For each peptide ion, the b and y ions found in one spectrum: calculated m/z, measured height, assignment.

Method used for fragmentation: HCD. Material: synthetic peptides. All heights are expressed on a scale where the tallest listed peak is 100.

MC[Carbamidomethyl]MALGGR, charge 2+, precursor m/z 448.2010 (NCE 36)
175.1190	17	y1
232.1404	3	y2
289.1619	27	y3
292.0784	43	b2
402.2459	32	y4
423.1189	3	b3
473.2831	76	y5
604.3235	100	y6
764.3542	44	y7

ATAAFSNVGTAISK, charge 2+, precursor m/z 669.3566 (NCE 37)
147.1128	16	y1
173.0921	60	b2
234.1448	84	y2
244.1292	91	b3
315.1663	42	b4
347.2289	33	y3
418.2660	40	y4
462.2347	4	b5
519.3137	18	y5
576.3351	100	y6
675.4036	33	y7
762.3781	2	b8
789.4465	31	y8
876.4785	73	y9
1023.5469	40	y10
1094.5841	18	y11
1165.6212	9	y12

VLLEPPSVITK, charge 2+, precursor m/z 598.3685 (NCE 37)
147.1128	3	y1
213.1598	61	b2
248.1605	7	y2
322.7025	3	y6^2
326.2438	9	b3
361.2445	7	y3
371.2289	25	y7^2
455.2864	2	b4
460.3130	3	y4
547.3450	4	y5
644.3978	20	y6
736.4240	2	b7
741.4505	100	y7
870.4931	6	y8
983.5771	7	y9

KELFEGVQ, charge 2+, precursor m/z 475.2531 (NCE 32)
147.0764	100	y1
246.1448	6	y2
258.1448	8	b2
324.1736	2	b5^2
371.2289	7	b3
518.2973	11	b4
647.3399	6	b5
704.3614	25	b6
803.4298	21	b7
821.4039	2	y7

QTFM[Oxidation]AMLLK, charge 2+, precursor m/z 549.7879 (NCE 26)
147.1128	82	y1
230.1135	26	b2
260.1969	63	y2
361.7006	8	y6^2
373.2809	48	y3
377.1819	2	b3
435.2348	55	y7^2
485.7586	6	y8^2
504.3214	39	y4
524.2173	1	b4
575.3585	100	y5
595.2545	2	b5
722.3939	59	y6
726.2949	2	b6
869.4623	76	y7
970.5100	19	y8